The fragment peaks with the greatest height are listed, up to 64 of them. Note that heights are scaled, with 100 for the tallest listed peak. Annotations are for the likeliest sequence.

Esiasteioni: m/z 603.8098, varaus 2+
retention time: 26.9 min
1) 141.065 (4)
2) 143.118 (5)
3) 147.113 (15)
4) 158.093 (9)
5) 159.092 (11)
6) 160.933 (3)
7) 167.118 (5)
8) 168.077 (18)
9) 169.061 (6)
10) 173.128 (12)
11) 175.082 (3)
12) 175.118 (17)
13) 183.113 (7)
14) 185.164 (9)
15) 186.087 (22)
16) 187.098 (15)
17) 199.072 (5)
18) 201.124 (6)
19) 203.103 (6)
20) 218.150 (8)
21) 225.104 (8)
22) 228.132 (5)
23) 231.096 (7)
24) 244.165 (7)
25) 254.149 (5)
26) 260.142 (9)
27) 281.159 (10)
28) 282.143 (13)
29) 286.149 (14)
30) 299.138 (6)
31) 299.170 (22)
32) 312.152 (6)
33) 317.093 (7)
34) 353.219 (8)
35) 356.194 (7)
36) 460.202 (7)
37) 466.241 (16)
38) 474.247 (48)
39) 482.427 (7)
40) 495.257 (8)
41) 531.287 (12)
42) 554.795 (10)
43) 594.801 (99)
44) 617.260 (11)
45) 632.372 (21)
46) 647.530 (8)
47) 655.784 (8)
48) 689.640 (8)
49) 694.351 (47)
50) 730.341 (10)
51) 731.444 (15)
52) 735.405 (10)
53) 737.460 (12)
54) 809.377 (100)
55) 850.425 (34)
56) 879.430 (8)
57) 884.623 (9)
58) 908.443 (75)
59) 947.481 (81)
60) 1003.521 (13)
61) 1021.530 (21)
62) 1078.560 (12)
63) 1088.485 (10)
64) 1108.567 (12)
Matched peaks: 175.118 -> y1 +R | 466.241 -> y3 +YQ | 694.351 -> y5 +VE | 809.377 -> y6 +D | 908.443 -> y7 +V | 1021.530 -> y8 +I | 1078.560 -> y9 +G | 186.087 -> b2 +QG | 299.170 -> b3 +I | 286.149 -> y2-NH3 | 1003.521 -> y8-H2O | 168.077 -> b2-H2O | 169.061 -> b2-NH3 | 281.159 -> b3-H2O | 282.143 -> b3-NH3 | 495.257 -> b5-H2O | 158.093 -> a2 | 594.801 -> precursor-H2O^2
Rank 1: QGIVDVEYQR
Assignment confidence: 99%
Monoisotopic mass: 1205.6041 Da | Precursor error: +0.8 ppm | Cleavages seen: 7 of 9 | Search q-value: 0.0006

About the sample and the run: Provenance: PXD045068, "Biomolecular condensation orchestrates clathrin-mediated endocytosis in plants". Material from Arabidopsis thaliana was analysed. Experimental condition: strain: PSB-D; material: cell suspension culture. Enzyme used for proteolysis: trypsin. The experiment used Q Exactive as its mass spectrometer.